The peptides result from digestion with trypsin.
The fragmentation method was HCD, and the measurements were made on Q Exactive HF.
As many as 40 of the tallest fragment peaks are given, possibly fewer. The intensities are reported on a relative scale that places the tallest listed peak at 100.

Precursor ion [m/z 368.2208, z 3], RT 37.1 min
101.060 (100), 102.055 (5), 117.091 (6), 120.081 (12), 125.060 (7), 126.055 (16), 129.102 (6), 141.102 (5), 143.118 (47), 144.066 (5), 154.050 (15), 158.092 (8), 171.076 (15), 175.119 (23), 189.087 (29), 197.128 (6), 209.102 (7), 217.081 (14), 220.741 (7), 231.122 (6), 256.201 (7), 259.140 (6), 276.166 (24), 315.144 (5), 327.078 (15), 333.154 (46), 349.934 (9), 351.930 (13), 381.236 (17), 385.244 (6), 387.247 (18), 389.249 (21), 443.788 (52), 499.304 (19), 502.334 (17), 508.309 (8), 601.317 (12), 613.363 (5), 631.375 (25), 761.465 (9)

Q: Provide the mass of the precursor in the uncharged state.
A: It is 1101.641 Da, since (m/z − 1.00728) × 3 gives that value.

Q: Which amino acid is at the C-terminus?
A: Residue: arginine (R).

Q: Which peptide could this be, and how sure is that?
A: SIELGTLTIR
Estimated confidence: very likely, 90%

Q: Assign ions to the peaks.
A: {"imm(E)": 102.055, "y1-NH3": 158.092, "y1": 175.119, "y7^2+": 387.247, "y3": 389.249, "y9-H2O^2+": 499.304, "y4": 502.334, "y9^2+": 508.309, "b6": 601.317}